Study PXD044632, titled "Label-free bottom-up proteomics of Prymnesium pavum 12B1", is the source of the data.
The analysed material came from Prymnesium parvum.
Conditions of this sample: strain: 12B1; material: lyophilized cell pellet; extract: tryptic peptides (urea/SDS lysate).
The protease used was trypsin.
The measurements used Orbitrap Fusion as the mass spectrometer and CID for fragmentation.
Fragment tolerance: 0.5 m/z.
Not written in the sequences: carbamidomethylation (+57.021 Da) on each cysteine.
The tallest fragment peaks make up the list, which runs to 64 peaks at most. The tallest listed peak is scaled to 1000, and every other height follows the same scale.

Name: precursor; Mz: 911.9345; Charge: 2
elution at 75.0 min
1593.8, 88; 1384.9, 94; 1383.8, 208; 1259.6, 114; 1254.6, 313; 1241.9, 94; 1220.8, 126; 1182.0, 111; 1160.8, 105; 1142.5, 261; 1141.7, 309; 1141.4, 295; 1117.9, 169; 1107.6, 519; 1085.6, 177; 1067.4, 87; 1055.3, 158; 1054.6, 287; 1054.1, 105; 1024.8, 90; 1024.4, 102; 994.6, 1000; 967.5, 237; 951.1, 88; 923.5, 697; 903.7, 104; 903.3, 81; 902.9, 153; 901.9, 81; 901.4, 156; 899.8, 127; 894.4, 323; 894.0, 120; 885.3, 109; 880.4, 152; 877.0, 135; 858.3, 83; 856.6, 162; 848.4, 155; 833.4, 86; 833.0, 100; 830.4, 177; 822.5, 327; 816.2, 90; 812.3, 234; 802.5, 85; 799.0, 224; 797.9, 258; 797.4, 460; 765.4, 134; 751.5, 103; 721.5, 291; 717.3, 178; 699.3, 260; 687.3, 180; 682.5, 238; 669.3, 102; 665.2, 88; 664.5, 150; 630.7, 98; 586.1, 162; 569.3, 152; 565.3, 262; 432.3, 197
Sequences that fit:
* GTAPIELSSSDM(+15.99)SVGDLK (firm)
Modifications: oxidation on M12
Calculated mass: 1821.8666 Da
Precursor error: -6.7 ppm
Neutral mass: 1821.854 Da
Order not fixed by the main ion series: G1-T2, P4-I5, M12-V14, G15-K18
Assigned peaks:
1593.8, 88 y(15); 1384.9, 94 y(13) 13C; 1383.8, 208 y(13); 1259.6, 114 ?; 1254.6, 313 y(12); 1241.9, 94 ?; 1220.8, 126 ?; 1182.0, 111 ?; 1160.8, 105 ?; 1142.5, 261 ?; 1141.7, 309 y(11); 1141.4, 295 ?; 1117.9, 169 ?; 1107.6, 519 ?; 1085.6, 177 ?; 1067.4, 87 ?; 1055.3, 158 ?; 1054.6, 287 y(10); 1054.1, 105 ?; 1024.8, 90 ?; 1024.4, 102 ?; 994.6, 1000 ?; 967.5, 237 y(9); 951.1, 88 ?; 923.5, 697 ?; 903.7, 104 ?; 903.3, 81 ?; 902.9, 153 precursor-H2O++; 901.9, 81 ?; 901.4, 156 ?; 899.8, 127 ?; 894.4, 323 ?; 894.0, 120 ?; 885.3, 109 ?; 880.4, 152 y(8); 877.0, 135 ?; 858.3, 83 ?; 856.6, 162 b(9); 848.4, 155 ?; 833.4, 86 ?; 833.0, 100 y(16)++; 830.4, 177 ?; 822.5, 327 ?; 816.2, 90 ?; 812.3, 234 ?; 802.5, 85 ?; 799.0, 224 ?; 797.9, 258 ?; 797.4, 460 y(15)++; 765.4, 134 y(7); 751.5, 103 b(8)-H2O; 721.5, 291 ?; 717.3, 178 ?; 699.3, 260 ?; 687.3, 180 ?; 682.5, 238 b(7); 669.3, 102 ?; 665.2, 88 ?; 664.5, 150 b(7)-H2O; 630.7, 98 ?; 586.1, 162 ?; 569.3, 152 b(6); 565.3, 262 ?; 432.3, 197 y(4)